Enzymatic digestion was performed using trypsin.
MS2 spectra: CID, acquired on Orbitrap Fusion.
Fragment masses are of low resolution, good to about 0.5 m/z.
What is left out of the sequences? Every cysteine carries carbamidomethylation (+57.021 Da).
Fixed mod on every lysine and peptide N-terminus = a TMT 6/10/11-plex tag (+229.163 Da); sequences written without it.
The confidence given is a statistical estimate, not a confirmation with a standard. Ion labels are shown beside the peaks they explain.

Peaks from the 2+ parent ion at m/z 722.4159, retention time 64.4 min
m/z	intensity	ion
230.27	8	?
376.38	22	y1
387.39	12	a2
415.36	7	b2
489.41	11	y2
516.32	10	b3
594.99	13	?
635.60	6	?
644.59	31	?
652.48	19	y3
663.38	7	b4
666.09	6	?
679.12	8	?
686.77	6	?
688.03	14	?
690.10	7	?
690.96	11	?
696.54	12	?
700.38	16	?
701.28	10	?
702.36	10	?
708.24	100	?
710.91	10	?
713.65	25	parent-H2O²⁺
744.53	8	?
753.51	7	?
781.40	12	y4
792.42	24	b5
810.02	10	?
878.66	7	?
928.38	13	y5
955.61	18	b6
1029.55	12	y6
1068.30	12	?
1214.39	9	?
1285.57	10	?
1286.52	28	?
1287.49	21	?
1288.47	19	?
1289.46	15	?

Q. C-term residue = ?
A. K = lysine.

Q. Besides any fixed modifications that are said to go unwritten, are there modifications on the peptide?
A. Modifications to report: none.

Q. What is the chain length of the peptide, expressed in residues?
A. The peptide is 8 residues long.

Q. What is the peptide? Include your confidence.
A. GQTFEYLK (99%)